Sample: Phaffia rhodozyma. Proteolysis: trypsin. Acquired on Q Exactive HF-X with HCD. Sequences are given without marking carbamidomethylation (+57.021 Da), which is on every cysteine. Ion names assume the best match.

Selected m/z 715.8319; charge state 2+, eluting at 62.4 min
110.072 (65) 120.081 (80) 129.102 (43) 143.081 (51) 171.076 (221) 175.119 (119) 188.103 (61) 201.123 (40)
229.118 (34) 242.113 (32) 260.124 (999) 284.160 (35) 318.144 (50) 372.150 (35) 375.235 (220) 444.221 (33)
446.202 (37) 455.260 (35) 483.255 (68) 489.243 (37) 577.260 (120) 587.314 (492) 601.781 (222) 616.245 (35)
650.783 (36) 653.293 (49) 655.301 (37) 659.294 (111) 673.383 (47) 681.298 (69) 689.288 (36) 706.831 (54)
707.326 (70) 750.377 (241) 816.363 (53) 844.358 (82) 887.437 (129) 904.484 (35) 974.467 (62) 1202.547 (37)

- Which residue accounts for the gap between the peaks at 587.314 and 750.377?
  Observed difference: 163.063. Matching residue: tyrosine (Y). Residue mass: 163.063.

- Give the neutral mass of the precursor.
  From (m/z − 1.00728) × 2 we get 1429.649 Da.

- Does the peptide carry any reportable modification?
  None to report.

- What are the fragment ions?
  m/z 175.119: y_1 +R
m/z 375.235: y_3 +SI
m/z 587.314: y_5 +PD
m/z 750.377: y_6 +Y
m/z 887.437: y_7 +H
m/z 444.221: y_7^2+
m/z 974.467: y_8 +S
m/z 1202.547: y_11 +GGN
m/z 601.781: y_11^2+
m/z 659.294: y_12^2+ +D
m/z 229.118: b_2 +ID
m/z 681.298: b_7
m/z 844.358: b_8 +Y
m/z 650.783: y_12-NH3^2+
m/z 201.123: a_2
m/z 816.363: a_8
m/z 706.831: prec-H2O^2+
m/z 707.326: prec-NH3^2+
m/z 110.072: H immonium

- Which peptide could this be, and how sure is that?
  {"IDGGNSHYPDSIR": "good"}